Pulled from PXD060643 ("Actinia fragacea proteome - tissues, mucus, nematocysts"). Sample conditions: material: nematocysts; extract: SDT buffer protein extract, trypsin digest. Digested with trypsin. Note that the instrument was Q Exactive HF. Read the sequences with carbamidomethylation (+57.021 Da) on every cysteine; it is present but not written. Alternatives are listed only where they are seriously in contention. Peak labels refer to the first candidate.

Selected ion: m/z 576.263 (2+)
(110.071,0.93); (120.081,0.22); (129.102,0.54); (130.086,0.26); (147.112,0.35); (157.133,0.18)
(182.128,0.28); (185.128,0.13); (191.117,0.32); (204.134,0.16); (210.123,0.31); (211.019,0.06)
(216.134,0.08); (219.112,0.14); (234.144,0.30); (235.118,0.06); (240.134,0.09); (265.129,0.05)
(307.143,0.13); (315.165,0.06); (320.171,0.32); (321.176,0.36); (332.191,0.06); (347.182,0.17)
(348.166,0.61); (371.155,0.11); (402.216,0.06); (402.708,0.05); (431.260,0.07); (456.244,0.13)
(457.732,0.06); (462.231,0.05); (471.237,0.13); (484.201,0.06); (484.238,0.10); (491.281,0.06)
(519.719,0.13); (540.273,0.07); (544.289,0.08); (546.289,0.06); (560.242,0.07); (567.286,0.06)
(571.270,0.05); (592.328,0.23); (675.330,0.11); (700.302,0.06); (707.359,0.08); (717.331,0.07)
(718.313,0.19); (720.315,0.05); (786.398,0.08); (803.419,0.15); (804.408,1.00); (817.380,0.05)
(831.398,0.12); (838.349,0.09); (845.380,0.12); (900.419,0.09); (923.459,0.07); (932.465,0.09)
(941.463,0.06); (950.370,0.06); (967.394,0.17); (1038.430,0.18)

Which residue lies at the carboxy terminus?
K (lysine).

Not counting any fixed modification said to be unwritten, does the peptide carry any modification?
No, nothing to report.

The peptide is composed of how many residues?
The peptide has 9 residues.

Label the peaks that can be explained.
y1 147.112; y2 307.143; y6 838.349; y7 967.394; y7 2+ 484.201; y8 1038.430; y8 2+ 519.719; b2 185.128; b7 845.380; y1-H2O 129.102; y1-NH3 130.086; y7-NH3 950.370; a2 157.133; a7 817.380

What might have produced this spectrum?
LAEMRDECK
Estimated confidence: 99%
Lower-ranked matches: -

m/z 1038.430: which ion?
The ion y8 accounts for m/z 1038.430: the last 8 residues (AEMRDECK), charge 1+.

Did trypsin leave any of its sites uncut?
The enzyme failed to cut after R5, giving a count of 1.

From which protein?
Uncharacterized protein LOC116290938 (LOC116290938, A0A6P8HMQ5, Actinia tenebrosa), residues 399 to 407; the same sequence is also encoded elsewhere (other genes: 1).

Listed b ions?
b2 and b7.